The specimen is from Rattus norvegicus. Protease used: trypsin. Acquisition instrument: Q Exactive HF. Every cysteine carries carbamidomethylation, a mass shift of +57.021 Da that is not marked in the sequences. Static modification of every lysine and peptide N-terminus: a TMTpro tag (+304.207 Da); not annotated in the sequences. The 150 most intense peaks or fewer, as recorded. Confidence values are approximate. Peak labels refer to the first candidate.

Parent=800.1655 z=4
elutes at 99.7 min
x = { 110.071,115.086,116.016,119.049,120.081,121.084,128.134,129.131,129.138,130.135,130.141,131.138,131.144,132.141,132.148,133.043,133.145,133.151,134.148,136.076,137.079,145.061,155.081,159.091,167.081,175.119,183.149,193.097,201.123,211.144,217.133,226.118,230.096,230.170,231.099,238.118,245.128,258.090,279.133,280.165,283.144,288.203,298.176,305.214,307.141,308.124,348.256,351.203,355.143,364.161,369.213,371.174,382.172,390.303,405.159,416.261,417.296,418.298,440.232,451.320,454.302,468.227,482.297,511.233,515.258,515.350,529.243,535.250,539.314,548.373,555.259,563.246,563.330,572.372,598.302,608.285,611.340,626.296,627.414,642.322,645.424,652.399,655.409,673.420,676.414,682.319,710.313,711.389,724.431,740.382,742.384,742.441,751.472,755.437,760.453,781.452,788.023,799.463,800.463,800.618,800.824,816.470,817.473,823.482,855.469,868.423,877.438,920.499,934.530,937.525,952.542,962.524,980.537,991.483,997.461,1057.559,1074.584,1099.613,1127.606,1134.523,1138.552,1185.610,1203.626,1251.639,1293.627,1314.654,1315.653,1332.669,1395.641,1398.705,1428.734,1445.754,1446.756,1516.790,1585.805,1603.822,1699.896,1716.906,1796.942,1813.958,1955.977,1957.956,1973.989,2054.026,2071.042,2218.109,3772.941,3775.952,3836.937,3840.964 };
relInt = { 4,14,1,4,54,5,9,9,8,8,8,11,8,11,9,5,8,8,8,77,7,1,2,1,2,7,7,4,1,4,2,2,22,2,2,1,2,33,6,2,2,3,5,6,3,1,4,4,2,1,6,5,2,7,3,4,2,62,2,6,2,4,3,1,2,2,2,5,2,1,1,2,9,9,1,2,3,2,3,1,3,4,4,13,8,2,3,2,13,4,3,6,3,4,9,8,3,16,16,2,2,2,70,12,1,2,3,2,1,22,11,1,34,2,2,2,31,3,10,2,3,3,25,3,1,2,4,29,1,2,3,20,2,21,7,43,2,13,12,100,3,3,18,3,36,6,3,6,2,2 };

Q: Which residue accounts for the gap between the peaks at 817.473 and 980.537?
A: A difference of 163.064 is observed; it matches tyrosine (Y), residue mass 163.063.

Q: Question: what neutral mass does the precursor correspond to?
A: 3196.633 Da, obtained as 4 × (m/z − 1.00728).

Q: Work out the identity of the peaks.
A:
110.07 → imm. H
120.08 → imm. F
121.08 → imm. F M+1
128.13 → reporter ion
129.13 → reporter ion
129.14 → reporter ion
130.14 → reporter ion
130.14 → reporter ion
131.14 → reporter ion
131.14 → reporter ion
132.14 → reporter ion
132.15 → reporter ion
133.04 → imm. C(cam)
133.15 → reporter ion
133.15 → reporter ion
134.15 → reporter ion
136.08 → imm. Y
137.08 → imm. Y M+1
145.06 → int SG
155.08 → int PG
175.12 → y1
183.15 → int PL-CO
201.12 → int LS
211.14 → int PL
217.13 → int FP-CO
230.10 → int PC-CO
231.10 → int PC-CO M+1
245.13 → int FP
258.09 → int PC
280.17 → int PLS-H2O
288.20 → y2
298.18 → int PLS
305.21 → cleaved tag
308.12 → int SGY
355.14 → int PCP
369.21 → int PLSA
371.17 → int CPL
390.30 → a1
405.16 → int FPC
416.26 → y3
418.30 → b1
468.23 → int PCPL
482.30 → int PLSAL
515.35 → b2
555.26 → int PCPLS
563.25 → int PGTSGY
563.33 → y4
572.37 → b3
611.34 → int PLSALE
626.30 → int PCPLSA
645.42 → a4
655.41 → b4-H2O
673.42 → b4
676.41 → y5
742.44 → b5-H2O
760.45 → b5
817.47 → b6
823.48 → y6
920.50 → y7-NH3
937.53 → y7
952.54 → a7
962.52 → b7-H2O
980.54 → b7
1057.56 → y8-NH3
1074.58 → y8
1099.61 → a8
1127.61 → b8
1185.61 → y9-H2O
1203.63 → y9
1314.65 → y10-H2O
1315.65 → y10-NH3
1332.67 → y10
1428.73 → y11-NH3
1445.75 → y11
1446.76 → y11 M+1
1516.79 → y12
1585.81 → y13-H2O
1603.82 → y13
1716.91 → y14
1796.94 → y15-NH3
1813.96 → y15
1955.98 → y16-H2O
1973.99 → y16
2054.03 → y17-NH3
2071.04 → y17
2218.11 → y18

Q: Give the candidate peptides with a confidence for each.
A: LPGTSGYFPCPLSALEEHNFLFQLR 99%

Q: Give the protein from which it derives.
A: Trafficking protein particle complex subunit 14 (Trappc14, A0A0G2KAX2), residues 296 to 320; the same sequence is also encoded elsewhere (other genes: 1).

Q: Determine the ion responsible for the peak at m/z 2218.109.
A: The m/z 2218.109 peak is y18, meaning the last 18 residues (FPCPLSALEEHNFLFQLR), charge 1+.

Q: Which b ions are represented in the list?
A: b1, b2, b3, b4, b5, b6, b7 and b8.